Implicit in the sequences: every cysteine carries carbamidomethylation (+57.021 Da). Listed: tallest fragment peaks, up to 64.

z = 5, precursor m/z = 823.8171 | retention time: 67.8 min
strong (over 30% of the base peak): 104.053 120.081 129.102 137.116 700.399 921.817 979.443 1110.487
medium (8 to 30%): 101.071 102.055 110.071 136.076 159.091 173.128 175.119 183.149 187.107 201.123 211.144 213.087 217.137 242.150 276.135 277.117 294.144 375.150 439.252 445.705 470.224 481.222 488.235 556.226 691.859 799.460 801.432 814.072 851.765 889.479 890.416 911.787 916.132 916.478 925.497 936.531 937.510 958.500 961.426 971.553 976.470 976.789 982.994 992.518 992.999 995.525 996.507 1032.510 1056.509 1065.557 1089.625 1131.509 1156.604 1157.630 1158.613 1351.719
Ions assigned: {"175.119": "y1 +R", "700.399": "y6", "799.460": "y7 +V", "936.531": "y8 +H", "1065.557": "y9 +E", "992.518": "y17++", "814.072": "y21+++", "851.765": "y22+++ +L", "889.479": "y23+++ +L", "921.817": "y24+++ +P", "979.443": "b11", "1110.487": "b12 +M", "890.416": "b10-H2O", "445.705": "b10-H2O++", "961.426": "b11-H2O", "481.222": "b11-H2O++", "439.252": "internal PLLD", "101.071": "Q immonium", "102.055": "E immonium", "104.053": "M immonium", "110.071": "H immonium", "120.081": "F immonium"}
Peptide call: DSFKAGGSASAMLQPLLDNQVGFKNMQNVEHVPLSLDR picked at isotope +1, probability 50%; or DSFKAGGSASAMLQPLLDNQVGFKN[Deamidated]MQNVEHVPLSLDR, probability 10%; or DSFKAGGSASAMLQPLLDNQVGFKNMQN[Deamidated]VEHVPLSLDR, probability 10%; or DSFKAGGSASAMLQPLLDNQVGFKNMQ[Deamidated]NVEHVPLSLDR, probability 5%; or none of these, probability 25%
Neutral mass: 4114.049 Da (M+1 peak)

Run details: The sample was sourced from Homo sapiens. Conditions of this sample: strain: MCF-7; material: cell lysate; method: SILAC, Q Exactive; silac pair: MCF-7 vs MCF-7 control. The peptides come from proteins digested with trypsin. The spectra were recorded with HCD fragmentation.